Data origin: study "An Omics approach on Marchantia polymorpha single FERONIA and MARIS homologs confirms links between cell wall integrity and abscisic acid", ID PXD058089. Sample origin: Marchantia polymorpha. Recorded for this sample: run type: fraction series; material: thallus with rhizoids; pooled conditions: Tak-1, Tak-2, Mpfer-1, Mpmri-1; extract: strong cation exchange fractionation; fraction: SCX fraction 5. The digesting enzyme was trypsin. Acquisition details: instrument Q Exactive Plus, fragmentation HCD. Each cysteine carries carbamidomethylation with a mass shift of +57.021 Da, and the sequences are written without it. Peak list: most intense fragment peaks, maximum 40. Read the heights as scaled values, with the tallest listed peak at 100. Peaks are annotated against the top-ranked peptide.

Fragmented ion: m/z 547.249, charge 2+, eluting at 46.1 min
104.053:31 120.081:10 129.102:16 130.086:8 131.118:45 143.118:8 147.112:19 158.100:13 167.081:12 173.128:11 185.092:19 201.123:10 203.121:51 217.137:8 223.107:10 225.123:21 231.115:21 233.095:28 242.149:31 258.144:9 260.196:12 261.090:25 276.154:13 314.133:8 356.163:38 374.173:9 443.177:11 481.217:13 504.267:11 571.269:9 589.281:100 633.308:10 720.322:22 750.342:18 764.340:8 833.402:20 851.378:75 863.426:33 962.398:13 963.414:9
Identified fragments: {"589.281": "y5", "356.163": "b3-H2O", "104.053": "immonium M", "233.095": "a2", "261.090": "b2", "720.322": "y6", "833.402": "y7", "147.112": "y1", "129.102": "y1-H2O", "276.154": "y2", "443.177": "int(PTDE)", "571.269": "y5-H2O", "374.173": "b3", "258.144": "y2-H2O", "314.133": "int(PTD)", "130.086": "y1-NH3"}
Ranked matches:
* EMLMPTDEK [0.99]
Mods: none; Formula: C45H76N10O17S2; Monoisotopic mass: 1092.4831 Da; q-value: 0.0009; Source protein: Ferredoxin--NADP reductase, chloroplastic (AXG93_3612s1120, A0A176WBD1); Location: 213-221; Species: Marchantia polymorpha; Residues the ladder does not order: E1-M2, P5-D7